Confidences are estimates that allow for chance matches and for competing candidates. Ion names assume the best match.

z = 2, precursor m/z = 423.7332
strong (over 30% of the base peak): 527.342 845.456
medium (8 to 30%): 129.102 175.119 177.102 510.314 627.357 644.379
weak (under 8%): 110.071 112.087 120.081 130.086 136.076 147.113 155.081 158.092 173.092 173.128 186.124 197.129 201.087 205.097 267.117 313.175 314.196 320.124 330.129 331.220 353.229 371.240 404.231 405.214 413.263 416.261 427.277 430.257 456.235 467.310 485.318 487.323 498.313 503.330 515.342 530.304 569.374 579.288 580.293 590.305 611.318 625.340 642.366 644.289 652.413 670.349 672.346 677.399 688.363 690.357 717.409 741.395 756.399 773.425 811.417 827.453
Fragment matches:
175.119: y1 +R
331.220: y2 +R
527.342: y4 +PV
642.366: y5 +D
205.097: b2 +GF
320.124: b3 +D
672.346: b6 +PVR
158.092: y1-NH3
314.196: y2-NH3
413.263: y3-NH3
510.314: y4-NH3
625.340: y5-NH3
313.175: y5-NH3 2+
177.102: a2
197.129: int PV
353.229: int PVR
112.087: R-NH3 immonium
120.081: F immonium
Peptide: GFDPVRR
Certainty: 85%
Modifications: none
Calculated monoisotopic mass: 845.4508 Da
Mass error: +1.3 ppm
Bonds covered: 4 of 6
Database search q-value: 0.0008
Measured neutral mass: 845.452 Da

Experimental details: Proteins were proteolysed with trypsin. Mass spectrometer: Orbitrap Exploris 480.